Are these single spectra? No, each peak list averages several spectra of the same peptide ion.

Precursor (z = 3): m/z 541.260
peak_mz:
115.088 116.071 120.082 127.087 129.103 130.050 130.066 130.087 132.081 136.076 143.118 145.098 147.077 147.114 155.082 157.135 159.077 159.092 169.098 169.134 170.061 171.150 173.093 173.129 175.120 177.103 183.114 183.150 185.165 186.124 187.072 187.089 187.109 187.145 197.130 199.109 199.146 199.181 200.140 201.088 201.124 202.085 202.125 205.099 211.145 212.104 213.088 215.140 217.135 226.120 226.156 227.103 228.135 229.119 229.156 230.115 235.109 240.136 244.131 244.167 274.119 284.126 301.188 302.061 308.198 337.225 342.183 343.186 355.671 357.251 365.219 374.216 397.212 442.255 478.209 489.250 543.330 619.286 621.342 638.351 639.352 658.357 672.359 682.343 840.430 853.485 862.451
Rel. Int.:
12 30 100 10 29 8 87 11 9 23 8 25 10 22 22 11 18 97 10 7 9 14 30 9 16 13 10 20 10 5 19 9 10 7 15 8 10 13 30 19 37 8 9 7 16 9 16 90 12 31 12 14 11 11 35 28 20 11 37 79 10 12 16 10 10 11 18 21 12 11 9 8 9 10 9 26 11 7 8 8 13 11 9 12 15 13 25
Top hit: ATAENSWGFDWLPK
Match confidence: 99%
Protein match: Formate dehydrogenase-O major subunit (fdoG, P32176); Protein positions: 517-530; Stretches of unproven order: A1-T2, E4-W7, G8-F9
Fragment matches: y1 = 147.114, y2 = 244.167, y3 = 357.251, y4 = 543.330, y5 = 658.357, y7 = 862.451, b2 = 173.093, b3 = 244.131, y1-H2O = 129.103, y1-NH3 = 130.087, y2-H2O = 226.156, b2-H2O = 155.082, b3-H2O = 226.120, a2 = 145.098, internal SWGF = 478.209, Imm-F = 120.082, Imm-W = 159.092

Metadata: Sampled organism(s): Escherichia coli. Note that fragmentation was by HCD.